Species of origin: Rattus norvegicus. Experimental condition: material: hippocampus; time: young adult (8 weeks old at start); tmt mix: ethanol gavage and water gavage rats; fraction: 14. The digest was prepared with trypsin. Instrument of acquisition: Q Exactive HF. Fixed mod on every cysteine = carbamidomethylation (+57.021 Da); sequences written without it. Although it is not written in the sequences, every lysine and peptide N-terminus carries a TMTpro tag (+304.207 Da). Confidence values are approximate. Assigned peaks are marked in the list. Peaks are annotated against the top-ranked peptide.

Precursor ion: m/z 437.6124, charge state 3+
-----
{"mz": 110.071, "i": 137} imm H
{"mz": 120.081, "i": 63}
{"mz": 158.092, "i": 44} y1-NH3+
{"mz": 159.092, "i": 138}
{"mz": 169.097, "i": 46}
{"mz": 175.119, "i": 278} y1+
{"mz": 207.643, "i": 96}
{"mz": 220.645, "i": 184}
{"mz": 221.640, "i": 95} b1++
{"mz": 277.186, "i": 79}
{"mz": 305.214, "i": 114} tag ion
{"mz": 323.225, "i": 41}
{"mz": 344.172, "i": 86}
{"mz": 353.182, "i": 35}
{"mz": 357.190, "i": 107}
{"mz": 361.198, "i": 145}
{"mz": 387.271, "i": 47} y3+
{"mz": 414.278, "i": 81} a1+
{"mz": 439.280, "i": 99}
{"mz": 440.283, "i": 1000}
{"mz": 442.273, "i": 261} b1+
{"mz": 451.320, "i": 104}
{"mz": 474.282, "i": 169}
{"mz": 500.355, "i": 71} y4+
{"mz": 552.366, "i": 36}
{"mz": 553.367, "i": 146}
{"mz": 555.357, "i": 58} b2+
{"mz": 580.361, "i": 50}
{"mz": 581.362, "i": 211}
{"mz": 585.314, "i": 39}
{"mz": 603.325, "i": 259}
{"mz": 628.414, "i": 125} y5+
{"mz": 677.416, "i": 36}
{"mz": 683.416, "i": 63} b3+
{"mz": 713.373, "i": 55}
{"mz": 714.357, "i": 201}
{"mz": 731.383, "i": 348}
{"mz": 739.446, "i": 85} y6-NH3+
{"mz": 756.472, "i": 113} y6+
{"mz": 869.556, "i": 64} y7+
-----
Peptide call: HLQQLLVR
ID confidence: 99%
Alternative assignments: -
PTMs: only the fixed ones
Calculated monoisotopic mass: 1309.8155 Da
Mass error: -0.1 ppm
Matched intensity: 30%
Protein: SZT2 subunit of KICSTOR complex (Szt2, D3ZUQ8)
Species: Rattus norvegicus